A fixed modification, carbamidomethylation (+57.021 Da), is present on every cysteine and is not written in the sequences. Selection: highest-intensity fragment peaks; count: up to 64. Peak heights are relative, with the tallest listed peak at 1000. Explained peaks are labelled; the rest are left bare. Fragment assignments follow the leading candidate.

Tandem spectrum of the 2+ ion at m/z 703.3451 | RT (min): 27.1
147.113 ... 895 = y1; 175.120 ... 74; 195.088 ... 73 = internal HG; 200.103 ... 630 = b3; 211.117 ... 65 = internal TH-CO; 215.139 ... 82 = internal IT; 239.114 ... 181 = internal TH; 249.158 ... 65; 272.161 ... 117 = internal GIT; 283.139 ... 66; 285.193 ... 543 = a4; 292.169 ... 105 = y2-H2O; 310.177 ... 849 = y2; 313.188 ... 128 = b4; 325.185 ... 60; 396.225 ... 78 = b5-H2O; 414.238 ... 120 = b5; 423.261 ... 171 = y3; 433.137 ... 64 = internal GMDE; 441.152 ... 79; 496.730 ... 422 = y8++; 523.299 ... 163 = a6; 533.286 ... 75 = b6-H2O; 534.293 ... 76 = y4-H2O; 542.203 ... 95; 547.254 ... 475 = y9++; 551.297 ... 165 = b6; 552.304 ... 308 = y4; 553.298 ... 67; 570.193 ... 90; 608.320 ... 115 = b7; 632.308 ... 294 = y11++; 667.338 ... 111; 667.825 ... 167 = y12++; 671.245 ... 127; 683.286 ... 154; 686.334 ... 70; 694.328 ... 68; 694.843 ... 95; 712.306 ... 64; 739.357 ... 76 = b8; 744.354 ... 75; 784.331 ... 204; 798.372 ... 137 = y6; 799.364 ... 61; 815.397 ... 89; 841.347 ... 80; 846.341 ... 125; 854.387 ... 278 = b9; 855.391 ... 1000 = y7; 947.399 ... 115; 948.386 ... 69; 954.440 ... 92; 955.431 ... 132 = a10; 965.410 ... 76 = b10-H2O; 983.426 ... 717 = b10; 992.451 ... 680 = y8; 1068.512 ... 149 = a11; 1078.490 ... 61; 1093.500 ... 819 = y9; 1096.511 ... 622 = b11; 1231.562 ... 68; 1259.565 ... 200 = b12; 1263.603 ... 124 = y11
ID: AAGITHGMDELYK
Confidence: 0.99
Molecular formula: C61H96N16O20S | Error: +3.5 ppm | Explained intensity: 83% | Cleavages seen: 12 of 12 | Measured neutral mass: 1404.676 Da | Specificity: one end was not made by the enzyme | Order not shown by the fragments: none

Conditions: Sample conditions: organism: Plasmodium falciparum; strain: NF54; extract: streptavidin pull-down of biotinylated proteins; method: nanoLC-MS/MS Orbitrap Exploris 480 DDA positive mode. Cleaved with trypsin. The fragmentation method was HCD.